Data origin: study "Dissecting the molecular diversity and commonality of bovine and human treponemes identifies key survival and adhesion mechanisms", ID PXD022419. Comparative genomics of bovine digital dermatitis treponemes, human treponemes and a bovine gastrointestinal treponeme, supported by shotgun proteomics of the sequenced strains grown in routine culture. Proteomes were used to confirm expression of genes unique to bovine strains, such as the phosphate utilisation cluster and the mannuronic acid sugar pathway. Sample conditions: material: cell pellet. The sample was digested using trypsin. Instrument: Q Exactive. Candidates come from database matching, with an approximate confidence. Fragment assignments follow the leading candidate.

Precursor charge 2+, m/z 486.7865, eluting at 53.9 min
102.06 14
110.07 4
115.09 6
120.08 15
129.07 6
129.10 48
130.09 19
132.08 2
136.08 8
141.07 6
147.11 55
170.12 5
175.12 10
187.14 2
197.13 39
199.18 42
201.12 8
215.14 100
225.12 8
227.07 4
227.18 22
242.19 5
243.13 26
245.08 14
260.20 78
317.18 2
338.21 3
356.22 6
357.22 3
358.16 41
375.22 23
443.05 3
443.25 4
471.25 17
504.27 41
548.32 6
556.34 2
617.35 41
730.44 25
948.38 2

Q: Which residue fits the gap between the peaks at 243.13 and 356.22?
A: With a residue mass of 113.08, leucine or isoleucine (L/I) matches the gap of 113.09.

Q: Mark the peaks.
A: 147.11 (y1 +K); 260.20 (y2 +L); 375.22 (y3 +D); 504.27 (y4 +E); 617.35 (y5 +I); 730.44 (y6 +L); 243.13 (b2 +EL); 356.22 (b3 +L); 129.10 (y1-H2O); 130.09 (y1-NH3); 242.19 (y2-H2O); 357.22 (y3-H2O); 225.12 (b2-H2O); 338.21 (b3-H2O); 102.06 (a1); 215.14 (a2); 199.18 (LL-CO internal); 227.07 (ED-H2O internal); 227.18 (LL internal); 245.08 (ED internal); 358.16 (IED internal); 471.25 (LIED internal)

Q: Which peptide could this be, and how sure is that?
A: ELLIEDLK (99%)

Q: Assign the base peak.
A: The peak at m/z 215.14 belongs to a2, i.e. the first 2 residues (EL), charge 1+, minus CO.

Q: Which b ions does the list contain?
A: b2 and b3.